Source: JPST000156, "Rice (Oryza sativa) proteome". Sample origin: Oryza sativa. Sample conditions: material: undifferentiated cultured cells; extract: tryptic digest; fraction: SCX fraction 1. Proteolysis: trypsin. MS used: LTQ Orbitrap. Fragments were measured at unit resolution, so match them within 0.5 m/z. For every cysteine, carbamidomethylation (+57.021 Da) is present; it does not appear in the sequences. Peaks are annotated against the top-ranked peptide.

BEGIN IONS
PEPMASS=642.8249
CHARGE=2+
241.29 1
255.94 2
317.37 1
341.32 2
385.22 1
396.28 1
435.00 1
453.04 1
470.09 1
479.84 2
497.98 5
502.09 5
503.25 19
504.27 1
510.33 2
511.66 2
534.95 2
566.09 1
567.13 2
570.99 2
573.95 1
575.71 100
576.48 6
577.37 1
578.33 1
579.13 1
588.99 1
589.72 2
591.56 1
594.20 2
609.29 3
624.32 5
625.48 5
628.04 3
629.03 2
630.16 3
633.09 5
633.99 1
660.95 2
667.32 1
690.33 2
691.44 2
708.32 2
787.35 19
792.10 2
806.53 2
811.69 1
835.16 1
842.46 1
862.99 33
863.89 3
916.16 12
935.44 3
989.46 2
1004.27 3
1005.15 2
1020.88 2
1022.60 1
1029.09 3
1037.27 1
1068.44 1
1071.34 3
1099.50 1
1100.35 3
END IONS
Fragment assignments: y7 787.35 | y8 916.16 | y10 1100.35 | b3 255.94 | b5 497.98
Candidate: ALAIEPDNNEAK
Probability: 98%
Could also be: none close
PTMs: none; Monoisotopic mass: 1283.6357 Da; Error: -0.4 ppm; Explained intensity: 13%; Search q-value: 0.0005; Order not fixed by the main ion series: A1-L2, P6-K12